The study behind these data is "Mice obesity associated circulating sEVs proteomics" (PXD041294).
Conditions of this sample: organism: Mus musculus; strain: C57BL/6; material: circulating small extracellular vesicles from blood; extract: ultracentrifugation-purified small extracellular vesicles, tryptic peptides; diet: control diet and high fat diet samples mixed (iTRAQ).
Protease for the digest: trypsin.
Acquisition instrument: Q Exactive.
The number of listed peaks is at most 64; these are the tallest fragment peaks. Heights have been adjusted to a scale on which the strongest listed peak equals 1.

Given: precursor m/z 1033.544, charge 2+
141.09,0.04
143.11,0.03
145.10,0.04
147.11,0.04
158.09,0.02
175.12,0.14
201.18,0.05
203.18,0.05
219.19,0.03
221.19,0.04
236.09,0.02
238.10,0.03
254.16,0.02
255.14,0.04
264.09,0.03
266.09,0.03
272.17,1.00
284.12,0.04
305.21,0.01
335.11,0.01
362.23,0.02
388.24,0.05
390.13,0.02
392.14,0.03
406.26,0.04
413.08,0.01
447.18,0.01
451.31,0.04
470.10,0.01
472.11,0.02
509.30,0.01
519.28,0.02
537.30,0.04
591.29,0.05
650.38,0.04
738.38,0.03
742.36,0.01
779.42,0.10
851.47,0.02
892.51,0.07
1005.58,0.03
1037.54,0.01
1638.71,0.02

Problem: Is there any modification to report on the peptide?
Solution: Yes; an iTRAQ 8-plex tag on the N-terminus.

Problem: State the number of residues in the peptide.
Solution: 15 residues long.

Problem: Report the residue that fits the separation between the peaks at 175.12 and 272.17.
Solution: Spacing 97.05 -> proline (P), residue mass 97.05.

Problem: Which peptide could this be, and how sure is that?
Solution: [+304.2054]-TMLELINQLDGFDPR (0.99)

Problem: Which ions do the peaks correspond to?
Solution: 158.09 [y1-NH3], 175.12 [y1], 254.16 [y2-H2O], 255.14 [y2-NH3], 272.17 [y2], 305.21 [whole tag], 406.26 [b1], 509.30 [a2], 519.28 [b2-H2O], 537.30 [b2], 591.29 [y5], 650.38 [b3], 779.42 [b4], 892.51 [b5], 1005.58 [b6]

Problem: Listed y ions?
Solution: y1, y2 and y5.